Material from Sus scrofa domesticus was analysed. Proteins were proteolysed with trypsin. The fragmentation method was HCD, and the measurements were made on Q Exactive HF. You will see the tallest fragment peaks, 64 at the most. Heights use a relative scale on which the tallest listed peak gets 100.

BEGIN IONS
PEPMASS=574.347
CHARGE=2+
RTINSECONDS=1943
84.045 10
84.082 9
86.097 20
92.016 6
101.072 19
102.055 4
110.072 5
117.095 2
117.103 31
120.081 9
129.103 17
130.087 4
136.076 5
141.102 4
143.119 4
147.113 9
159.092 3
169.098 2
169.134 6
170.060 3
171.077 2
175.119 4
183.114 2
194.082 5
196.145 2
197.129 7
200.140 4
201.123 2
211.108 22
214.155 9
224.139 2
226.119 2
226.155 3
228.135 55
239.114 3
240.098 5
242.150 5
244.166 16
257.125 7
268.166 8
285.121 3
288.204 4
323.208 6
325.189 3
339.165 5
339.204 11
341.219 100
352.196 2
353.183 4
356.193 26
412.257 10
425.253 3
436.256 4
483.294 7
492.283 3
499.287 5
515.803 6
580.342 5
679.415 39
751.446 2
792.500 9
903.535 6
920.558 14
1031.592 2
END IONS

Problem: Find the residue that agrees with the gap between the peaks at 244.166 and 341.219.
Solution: Here the gap is 97.053, a match for proline (P) with its residue mass of 97.053.

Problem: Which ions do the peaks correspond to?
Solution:
147.113 y1
244.166 y2
341.219 y3
412.257 y4
483.294 y5
242.150 y5++
679.415 y7
792.500 y8
920.558 y9
228.135 b2
356.193 b3
129.103 y1-H2O
130.087 y1-NH3
226.155 y2-H2O
323.208 y3-H2O
903.535 y9-NH3
1031.592 y10-NH3
211.108 b2-NH3
339.165 b3-NH3
200.140 a2
141.102 int AP-CO
169.098 int AP
169.134 int PV-CO
197.129 int PV
257.125 int QQ
268.166 int PVA
339.204 int QLP
436.256 int PVAAP
84.045 immonium Q-NH3
84.082 immonium K-NH3
86.097 immonium L/I
101.072 immonium Q

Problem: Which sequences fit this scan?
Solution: VQQLPVAAPPK (confidence 99%)

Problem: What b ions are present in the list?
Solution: b2 and b3.

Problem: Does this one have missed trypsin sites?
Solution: There are none.

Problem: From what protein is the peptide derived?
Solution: Titin (A0A480SN35), residues 27486 to 27496 (not unique: other genes encoding it, 18).

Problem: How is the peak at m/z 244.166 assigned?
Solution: That's y2 at m/z 244.166, in other words the last 2 residues (PK), charge 1+.